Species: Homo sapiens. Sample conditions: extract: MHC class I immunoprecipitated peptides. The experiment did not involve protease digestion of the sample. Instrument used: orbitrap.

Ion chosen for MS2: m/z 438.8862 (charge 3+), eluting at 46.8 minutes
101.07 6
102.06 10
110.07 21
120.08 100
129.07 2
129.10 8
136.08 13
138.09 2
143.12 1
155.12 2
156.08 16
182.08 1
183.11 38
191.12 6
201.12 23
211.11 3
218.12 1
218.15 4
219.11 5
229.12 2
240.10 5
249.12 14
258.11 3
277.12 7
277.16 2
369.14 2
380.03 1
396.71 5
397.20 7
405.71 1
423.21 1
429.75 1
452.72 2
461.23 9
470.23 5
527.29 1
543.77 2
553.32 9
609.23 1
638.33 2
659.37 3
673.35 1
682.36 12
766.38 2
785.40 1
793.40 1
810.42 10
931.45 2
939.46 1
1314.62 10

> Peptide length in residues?
10 residues in total.

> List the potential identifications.
EVFEQEIRQH
Estimated probability: 99%
Other contenders: nothing close

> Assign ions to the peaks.
y1: 156.08
y4: 553.32
y4 2+: 277.16
y5: 682.36
y6: 810.42
y6 2+: 405.71
y7: 939.46
y7 2+: 470.23
y8 2+: 543.77
b2: 229.12
y3-NH3: 423.21
y6-H2O 2+: 396.71
y6-NH3 2+: 397.20
y7-H2O 2+: 461.23
b2-H2O: 211.11
a1: 102.06
a2: 201.12
internal EQ-H2O: 240.10
internal FE-CO: 249.12
internal EQ: 258.11
internal FE: 277.12
imm. Q: 101.07
imm. H: 110.07
imm. F: 120.08